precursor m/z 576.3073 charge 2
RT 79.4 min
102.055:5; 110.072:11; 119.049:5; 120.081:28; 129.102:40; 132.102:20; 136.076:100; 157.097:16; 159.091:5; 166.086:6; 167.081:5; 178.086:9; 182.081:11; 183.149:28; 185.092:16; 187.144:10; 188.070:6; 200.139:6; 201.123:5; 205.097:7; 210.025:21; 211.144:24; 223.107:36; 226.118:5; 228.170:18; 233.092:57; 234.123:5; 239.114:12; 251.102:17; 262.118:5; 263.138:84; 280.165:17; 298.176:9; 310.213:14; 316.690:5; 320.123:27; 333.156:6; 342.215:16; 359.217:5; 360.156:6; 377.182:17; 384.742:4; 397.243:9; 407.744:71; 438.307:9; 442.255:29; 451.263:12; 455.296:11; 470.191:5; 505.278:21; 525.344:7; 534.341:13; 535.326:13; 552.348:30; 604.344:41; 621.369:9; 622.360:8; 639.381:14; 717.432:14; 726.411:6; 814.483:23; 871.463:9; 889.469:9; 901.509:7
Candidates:
  YSSPIVKNPF, secure, 99%
Modified residues: none | Formula: C55H82N12O15 | Theoretical neutral mass: 1150.6023 Da | Bonds covered: 8 of 9 | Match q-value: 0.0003 | Protein match: Hormone-sensitive lipase (LIPE, Q05469) | Taxon: Homo sapiens | Neutral mass: 1150.600 Da | Order not shown by the fragments: Y1-S2
Peak annotations: 120.081 immonium F | 136.076 immonium Y | 157.097 internal SP-CO | 166.086 y(1) | 167.081 internal SP-H2O | 183.149 internal PI-CO | 185.092 internal SP | 211.144 internal PI | 223.107 a(2) | 228.170 internal VK | 233.092 b(2)-H2O | 251.102 b(2) | 263.138 y(2) | 280.165 internal SPI-H2O | 298.176 internal SPI | 310.213 internal PIV | 320.123 b(3)-H2O | 342.215 internal VKN | 359.217 y(6)²⁺ | 360.156 y(3)-NH3 | 377.182 y(3) | 397.243 internal SPIV | 407.744 y(7)²⁺ | 438.307 internal PIVK | 442.255 y(8)-H2O²⁺ | 451.263 y(8)²⁺ | 455.296 internal IVKN | 505.278 y(4) | 552.348 internal PIVKN | 604.344 y(5) | 717.432 y(6) | 814.483 y(7) | 871.463 b(8)-H2O | 889.469 b(8) | 901.509 y(8)

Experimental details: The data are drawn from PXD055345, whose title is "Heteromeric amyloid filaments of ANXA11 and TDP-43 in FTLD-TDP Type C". The sample is from Homo sapiens. The sample: material: prefrontal cortex, sarkosyl-insoluble filament extract; clinical group: FTLD-TDP type C; extract: sarkosyl-insoluble, chymotrypsin digest; fraction: 1. Digestion of the proteins employed chymotrypsin. Note that the data were acquired on Q Exactive Plus with HCD fragmentation.